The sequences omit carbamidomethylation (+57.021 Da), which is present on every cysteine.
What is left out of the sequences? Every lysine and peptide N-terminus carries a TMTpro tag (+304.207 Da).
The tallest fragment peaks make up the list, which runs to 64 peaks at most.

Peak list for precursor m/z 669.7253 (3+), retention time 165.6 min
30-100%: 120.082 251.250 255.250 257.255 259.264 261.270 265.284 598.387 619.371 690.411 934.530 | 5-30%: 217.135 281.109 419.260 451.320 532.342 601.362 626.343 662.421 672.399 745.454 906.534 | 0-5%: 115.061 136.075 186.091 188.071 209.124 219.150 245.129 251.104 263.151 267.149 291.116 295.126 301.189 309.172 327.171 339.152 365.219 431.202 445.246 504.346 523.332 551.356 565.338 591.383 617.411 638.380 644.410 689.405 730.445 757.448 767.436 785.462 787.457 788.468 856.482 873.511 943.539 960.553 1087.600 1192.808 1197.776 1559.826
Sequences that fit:
  NLSAPFISQFFK (99%)
Elemental formula: C84[13C]14H149N17[15N]4O23; Calculated monoisotopic mass: 2006.1486 Da; Error: +2.7 ppm; Bonds covered: 11 of 11; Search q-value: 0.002; Neutral mass: 2006.154 Da; Cleavage: one end was not made by the enzyme; Stretches of unproven order: none
Fragment matches: 120.082 imm(F), 419.260 b1, 445.246 internal PFIS, 451.320 y1, 504.346 a2, 532.342 b2, 591.383 a3, 598.387 y2, 601.362 b3-H2O, 619.371 b3, 672.399 b4-H2O, 690.411 b4, 745.454 y3, 787.457 b5, 856.482 y4-NH3, 873.511 y4, 906.534 a6, 934.530 b6, 960.553 y5

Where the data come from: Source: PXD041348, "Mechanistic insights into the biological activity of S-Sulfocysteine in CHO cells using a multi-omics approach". In terms of species, the sample is from Cricetulus griseus. The sample: run type: fraction series; strain: CHO-K1 GS; material: cells; extract: tryptic peptides, high pH reversed-phase fraction; fraction: fraction 4. The proteins had been digested by trypsin. Acquisition was done on timsTOF Pro.